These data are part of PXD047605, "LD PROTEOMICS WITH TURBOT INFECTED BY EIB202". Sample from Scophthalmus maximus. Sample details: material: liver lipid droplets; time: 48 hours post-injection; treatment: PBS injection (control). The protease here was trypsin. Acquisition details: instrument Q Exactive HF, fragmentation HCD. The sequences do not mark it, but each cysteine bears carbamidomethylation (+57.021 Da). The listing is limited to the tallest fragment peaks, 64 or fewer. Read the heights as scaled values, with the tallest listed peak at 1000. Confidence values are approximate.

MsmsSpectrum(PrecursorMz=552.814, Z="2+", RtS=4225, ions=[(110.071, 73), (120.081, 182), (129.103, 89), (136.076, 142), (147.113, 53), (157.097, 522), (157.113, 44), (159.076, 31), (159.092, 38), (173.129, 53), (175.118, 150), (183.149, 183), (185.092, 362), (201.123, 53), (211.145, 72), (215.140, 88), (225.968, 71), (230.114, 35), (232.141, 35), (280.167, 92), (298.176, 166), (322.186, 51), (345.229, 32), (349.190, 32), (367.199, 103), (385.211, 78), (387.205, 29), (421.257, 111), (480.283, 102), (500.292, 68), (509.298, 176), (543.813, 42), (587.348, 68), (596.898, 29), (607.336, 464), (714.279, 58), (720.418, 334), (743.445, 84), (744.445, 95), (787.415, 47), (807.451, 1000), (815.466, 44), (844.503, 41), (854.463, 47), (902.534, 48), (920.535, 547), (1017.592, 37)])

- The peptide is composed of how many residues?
  9 amino acid residues.

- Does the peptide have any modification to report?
  The answer is no.

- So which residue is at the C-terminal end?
  Arginine, i.e. R.

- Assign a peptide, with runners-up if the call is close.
  SPLSLWVFR
Posterior probability: 99%

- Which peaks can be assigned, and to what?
  120.081 is imm(F); 157.097 is a(2); 159.092 is imm(W); 173.129 is internal-LS-CO; 175.118 is y(1); 183.149 is internal-PL-CO; 185.092 is b(2); 201.123 is internal-LS; 211.145 is internal-PL; 280.167 is b(3)-H2O; 298.176 is b(3); 322.186 is y(2); 367.199 is b(4)-H2O; 385.211 is b(4); 387.205 is internal-SLW; 421.257 is y(3); 480.283 is b(5)-H2O; 500.292 is y(8)-H2O^2; 509.298 is y(8)^2; 543.813 is prec-H2O^2; 607.336 is y(4); 720.418 is y(5); 807.451 is y(6); 920.535 is y(7); 1017.592 is y(8)

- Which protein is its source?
  TBC1 domain family member 8B (tbc1d8b, A0A8D3DM85), residues 885 to 893 (other genes whose proteins hold it: 2).

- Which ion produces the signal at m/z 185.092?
  m/z: 185.092 | Ion: b(2) | Description: the first 2 residues (SP), charge 1+

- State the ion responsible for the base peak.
  For m/z 807.451, the assignment is y(6): the last 6 residues (SLWVFR), charge 1+.

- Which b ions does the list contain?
  b2, b3 and b4.